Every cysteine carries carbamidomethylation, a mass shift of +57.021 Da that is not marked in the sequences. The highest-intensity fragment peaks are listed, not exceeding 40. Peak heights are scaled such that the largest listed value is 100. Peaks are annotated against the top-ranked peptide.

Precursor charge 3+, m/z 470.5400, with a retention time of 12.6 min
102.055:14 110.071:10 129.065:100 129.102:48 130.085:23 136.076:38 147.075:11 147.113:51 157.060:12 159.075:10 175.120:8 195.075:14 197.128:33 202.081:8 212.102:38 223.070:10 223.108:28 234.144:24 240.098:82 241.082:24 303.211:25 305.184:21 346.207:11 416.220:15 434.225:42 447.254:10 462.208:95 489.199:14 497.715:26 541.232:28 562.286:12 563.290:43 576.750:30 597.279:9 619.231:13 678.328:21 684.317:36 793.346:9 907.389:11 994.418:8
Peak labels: a1+ 102.055, y1-H2O+ 129.102, y1-NH3+ 130.085, y1+ 147.113, b2-H2O+ 240.098, b2-NH3+ 241.082, y2+ 303.211, y8-NH3++ 489.199, y8++ 497.715, y9++ 541.232, y4+ 563.290, y10++ 576.750, y5+ 678.328, y6+ 793.346, y7+ 907.389, y8+ 994.418
Candidate: EQASSNDDMERK
Confidence: 90%
Competing matches: none
Modified residues: none
Theoretical neutral mass: 1408.5889 Da
Bond coverage: 9 of 11
Taxon: Saccharomyces cerevisiae
Observed mass: 1408.598 Da

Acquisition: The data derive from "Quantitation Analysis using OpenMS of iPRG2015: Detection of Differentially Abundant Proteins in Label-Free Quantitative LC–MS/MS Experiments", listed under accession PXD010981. Sample organism: Saccharomyces cerevisiae. The sample: strain: S288c (ATCC 204508); material: tryptic digest of whole cells with spiked-in protein digests; spike-in mixture: sample 1. Enzyme: trypsin. Fragment spectra were generated by HCD and measured on Q Exactive.